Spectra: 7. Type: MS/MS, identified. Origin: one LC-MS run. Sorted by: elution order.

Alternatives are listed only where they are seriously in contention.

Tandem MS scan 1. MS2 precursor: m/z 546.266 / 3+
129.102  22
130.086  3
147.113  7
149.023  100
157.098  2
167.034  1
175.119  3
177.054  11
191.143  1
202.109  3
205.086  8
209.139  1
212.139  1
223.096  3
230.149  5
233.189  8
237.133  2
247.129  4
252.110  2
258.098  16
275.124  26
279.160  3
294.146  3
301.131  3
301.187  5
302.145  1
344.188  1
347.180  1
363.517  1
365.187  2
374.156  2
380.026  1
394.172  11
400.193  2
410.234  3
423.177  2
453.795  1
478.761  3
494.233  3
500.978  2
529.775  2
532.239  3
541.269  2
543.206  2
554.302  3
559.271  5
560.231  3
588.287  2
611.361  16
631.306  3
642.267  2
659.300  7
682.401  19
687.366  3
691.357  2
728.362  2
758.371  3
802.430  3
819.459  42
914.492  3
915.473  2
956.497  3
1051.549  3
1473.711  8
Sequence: VGNNHHVQKEEAM[+15.9949]K (0.90)
Elemental formula: C67H109N23O23S | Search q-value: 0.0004
Ion assignments:
a2 129.102
b6 659.300
y1 147.113
y2-CH4SO 230.149
y3-CH4SO 301.187
y5-CH4SO 559.271
y4 494.233
y8-CH4SO 914.492
y6-CH4SO 687.366
y2 294.146
a6 631.306
b7 758.371
y1-NH3 130.086
y9-CH4SO 1051.549
b6-NH3 642.267
y3 365.187
b2 157.098

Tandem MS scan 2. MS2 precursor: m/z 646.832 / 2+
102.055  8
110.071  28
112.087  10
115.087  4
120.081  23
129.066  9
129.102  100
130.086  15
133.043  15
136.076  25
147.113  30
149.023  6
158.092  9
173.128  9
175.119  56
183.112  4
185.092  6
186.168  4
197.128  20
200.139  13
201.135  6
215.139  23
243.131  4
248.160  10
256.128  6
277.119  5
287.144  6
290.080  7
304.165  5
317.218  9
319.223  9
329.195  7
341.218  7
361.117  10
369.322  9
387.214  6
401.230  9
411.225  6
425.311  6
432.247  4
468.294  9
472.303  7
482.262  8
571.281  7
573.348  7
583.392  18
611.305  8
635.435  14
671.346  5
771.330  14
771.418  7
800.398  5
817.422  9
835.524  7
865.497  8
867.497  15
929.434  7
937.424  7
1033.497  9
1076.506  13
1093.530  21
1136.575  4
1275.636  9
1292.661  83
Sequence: AKFEEDEIRR (0.99)
Elemental formula: C55H89N17O19 | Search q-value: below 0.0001
Ion assignments:
precursor 1292.661
y1 175.119
imm F 120.081
y8 1093.530
y8-NH3 1076.506
b2 200.139
imm R-NH3 112.087
y6 817.422
y1-NH3 158.092
imm E 102.055
y7-NH3 929.434
y4 573.348
b3-H2O 329.195
y6-NH3 800.398
y5-NH3 671.346
b2-NH3 183.112

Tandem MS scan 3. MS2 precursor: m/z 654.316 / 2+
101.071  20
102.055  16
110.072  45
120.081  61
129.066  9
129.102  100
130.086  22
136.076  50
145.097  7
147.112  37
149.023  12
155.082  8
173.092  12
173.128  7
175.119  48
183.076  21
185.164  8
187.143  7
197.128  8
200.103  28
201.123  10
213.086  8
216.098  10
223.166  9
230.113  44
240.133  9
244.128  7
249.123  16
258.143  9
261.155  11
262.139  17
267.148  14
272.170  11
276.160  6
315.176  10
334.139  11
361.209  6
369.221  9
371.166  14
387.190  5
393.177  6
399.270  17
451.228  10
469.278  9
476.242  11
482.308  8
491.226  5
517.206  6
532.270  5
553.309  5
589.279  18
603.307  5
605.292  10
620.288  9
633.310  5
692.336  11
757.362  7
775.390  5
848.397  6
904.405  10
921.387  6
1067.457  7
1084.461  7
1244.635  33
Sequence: AQADFAVESQNK (0.99)
Elemental formula: C55H86N16O21 | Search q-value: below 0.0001
Ion assignments:
y1-H2O 129.102
imm F 120.081
y1 147.112
b2 200.103
y1-NH3 130.086
b2-NH3 183.076
imm Q 101.071
imm E 102.055
y2 261.155
y4 476.242
internal-ADF 334.139
y5 605.292
y2-NH3 244.128
y7 775.390

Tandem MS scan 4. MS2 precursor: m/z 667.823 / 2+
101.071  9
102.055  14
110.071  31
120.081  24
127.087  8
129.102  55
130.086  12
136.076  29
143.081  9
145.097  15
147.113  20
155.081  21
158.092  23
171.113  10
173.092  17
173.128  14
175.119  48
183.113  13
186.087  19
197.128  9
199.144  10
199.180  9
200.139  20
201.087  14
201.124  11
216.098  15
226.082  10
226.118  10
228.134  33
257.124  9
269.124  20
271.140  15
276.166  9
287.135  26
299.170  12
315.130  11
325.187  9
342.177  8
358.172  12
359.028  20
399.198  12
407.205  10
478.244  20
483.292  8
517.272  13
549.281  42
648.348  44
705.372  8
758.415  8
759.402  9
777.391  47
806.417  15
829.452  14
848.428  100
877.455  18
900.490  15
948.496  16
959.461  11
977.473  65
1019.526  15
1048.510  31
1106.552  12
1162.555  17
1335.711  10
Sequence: ATNAEAEVAAMTR (0.99)
Elemental formula: C53H91N17O21S | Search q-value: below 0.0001
Ion assignments:
y8 848.428
y9 977.473
y1 175.119
y7 777.391
y6 648.348
y5 549.281
y10 1048.510
b3 287.135
y1-NH3 158.092
b2-H2O 155.081
y4 478.244
b3-H2O 269.124
internal-NA 186.087
y11 1162.555
b2 173.092
a2 145.097
internal-TN 216.098
imm E 102.055
internal-AE 201.087
b4 358.172
internal-NAE 315.130
y9-H2O 959.461
y3 407.205
internal-VA 171.113
internal-AA 143.081
y2 276.166

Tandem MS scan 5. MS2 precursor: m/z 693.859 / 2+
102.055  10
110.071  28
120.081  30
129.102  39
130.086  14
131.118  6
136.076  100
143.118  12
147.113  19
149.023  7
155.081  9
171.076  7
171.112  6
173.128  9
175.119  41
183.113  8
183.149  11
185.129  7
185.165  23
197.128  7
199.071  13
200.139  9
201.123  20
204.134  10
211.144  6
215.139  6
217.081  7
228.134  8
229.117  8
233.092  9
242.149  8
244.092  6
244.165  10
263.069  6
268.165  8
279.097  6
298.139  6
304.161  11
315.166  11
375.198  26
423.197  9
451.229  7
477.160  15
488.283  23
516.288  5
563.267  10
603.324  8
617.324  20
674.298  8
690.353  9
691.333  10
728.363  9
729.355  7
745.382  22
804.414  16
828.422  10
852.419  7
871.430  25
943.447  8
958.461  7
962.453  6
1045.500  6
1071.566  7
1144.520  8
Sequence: ESVGPIIQTAEDK (0.90)
Elemental formula: C59H99N15O23 | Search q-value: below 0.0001
Ion assignments:
y1-H2O 129.102
y1 147.113
y7 804.414
y1-NH3 130.086
b2-H2O 199.071
a1 102.055
y5 563.267
y6 691.333
y6-NH3 674.298
b2 217.081
y10 1071.566
b3-H2O 298.139

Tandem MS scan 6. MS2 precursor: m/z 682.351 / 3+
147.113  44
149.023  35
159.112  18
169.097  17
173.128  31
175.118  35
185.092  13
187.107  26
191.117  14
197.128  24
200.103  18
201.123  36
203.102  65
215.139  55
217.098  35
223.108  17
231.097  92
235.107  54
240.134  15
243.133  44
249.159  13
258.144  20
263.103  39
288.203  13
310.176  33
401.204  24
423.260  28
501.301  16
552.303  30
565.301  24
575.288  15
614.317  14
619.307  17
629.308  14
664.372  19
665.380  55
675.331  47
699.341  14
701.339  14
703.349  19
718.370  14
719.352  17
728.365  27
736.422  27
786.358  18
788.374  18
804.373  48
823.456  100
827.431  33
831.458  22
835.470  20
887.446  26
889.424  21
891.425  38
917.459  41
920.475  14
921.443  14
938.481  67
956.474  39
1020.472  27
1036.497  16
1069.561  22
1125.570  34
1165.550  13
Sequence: VSATGVKDEIQIEGNDIEK (0.90)
Elemental formula: C86H145N23O34 | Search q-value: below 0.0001
Ion assignments:
y7 804.373
y6 675.331
y1 147.113
y8 917.459
b2 187.107
b9 887.446
b3 258.144
a2 159.112
y7-H2O 786.358
b2-H2O 169.097
b3-H2O 240.134

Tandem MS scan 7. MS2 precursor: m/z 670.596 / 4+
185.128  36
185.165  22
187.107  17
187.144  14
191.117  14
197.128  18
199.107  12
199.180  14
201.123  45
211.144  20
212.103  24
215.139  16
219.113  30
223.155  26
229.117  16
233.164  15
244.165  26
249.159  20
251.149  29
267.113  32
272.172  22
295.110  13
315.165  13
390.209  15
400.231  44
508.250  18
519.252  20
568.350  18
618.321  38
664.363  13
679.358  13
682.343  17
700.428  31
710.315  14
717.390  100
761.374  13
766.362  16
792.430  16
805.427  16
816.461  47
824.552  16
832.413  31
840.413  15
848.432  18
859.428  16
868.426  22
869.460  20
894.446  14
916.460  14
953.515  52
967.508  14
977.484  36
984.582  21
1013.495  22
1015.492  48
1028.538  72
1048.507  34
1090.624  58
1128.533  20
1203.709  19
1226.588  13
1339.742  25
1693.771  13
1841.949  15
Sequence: AIVTGDAVHETITTDTTHVVVETGGR (0.90)
Elemental formula: C113H187N33O42 | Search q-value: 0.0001
Ion assignments:
y7 717.390
y9 953.515
y8 816.461
y6 618.321
b2 185.128
y24^3 832.413
y5 519.252
y4 390.209

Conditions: Sample source (organism): Schistosoma mansoni. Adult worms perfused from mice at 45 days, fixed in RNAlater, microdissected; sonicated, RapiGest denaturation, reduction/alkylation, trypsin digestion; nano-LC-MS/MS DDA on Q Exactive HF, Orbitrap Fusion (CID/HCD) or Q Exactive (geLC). Conditions of this sample: material: male head; time: adult, 45 days after mouse infection; sex: male. Protease for the digest: trypsin.